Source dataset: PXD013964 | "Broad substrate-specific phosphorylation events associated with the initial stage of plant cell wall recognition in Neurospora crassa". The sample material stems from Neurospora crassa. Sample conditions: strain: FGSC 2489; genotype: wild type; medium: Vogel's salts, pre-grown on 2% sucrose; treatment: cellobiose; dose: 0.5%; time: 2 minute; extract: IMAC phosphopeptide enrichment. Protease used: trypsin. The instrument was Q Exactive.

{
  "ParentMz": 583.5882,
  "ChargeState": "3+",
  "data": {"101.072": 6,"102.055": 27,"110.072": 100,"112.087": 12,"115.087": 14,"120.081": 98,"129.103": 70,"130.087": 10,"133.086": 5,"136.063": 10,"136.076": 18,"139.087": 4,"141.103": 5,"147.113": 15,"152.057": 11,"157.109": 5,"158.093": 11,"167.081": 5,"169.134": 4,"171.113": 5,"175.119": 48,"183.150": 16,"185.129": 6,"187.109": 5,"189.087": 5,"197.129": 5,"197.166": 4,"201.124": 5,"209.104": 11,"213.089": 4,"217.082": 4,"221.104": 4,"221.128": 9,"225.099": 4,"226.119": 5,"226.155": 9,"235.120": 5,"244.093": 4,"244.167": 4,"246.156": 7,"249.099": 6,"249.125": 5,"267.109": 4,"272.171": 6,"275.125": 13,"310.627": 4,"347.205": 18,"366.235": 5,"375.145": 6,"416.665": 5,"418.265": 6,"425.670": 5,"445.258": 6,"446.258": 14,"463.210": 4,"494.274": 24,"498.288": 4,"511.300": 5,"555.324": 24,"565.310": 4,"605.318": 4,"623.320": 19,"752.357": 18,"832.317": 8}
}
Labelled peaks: 175.119 = y1 +R | 246.156 = y2 +A | 347.205 = y3 +T | 494.274 = y4 +F | 623.320 = y5 +E | 752.357 = y6 +E | 217.082 = b2 +SE | 310.627 = b5 2+ +HHE | 375.145 = b6 2+ +E | 425.670 = b7 2+ +T | 157.109 = y1-H2O | 158.093 = y1-NH3 | 832.317 = b7-H2O | 416.665 = b7-H2O 2+ | 189.087 = a2 | 221.128 = internal TF-CO | 249.099 = internal EH-H2O | 249.125 = internal TF | 267.109 = internal EH | 275.125 = internal HH | 102.055 = E immonium | 110.072 = H immonium | 112.087 = R-NH3 immonium | 120.081 = F immonium
Top hit: SEHHEETFEEFTAR, high, 99%
Chemical formula: C75H105N21O28
Intensity explained: 57%
Protein match: Cytochrome c oxidase subunit 6, mitochondrial (cox-6, Q01359)
Position in protein: 41-54
Organism: Neurospora crassa
Neutral mass: 1747.743 Da
Order taken from the database: S1-E2, H3-E5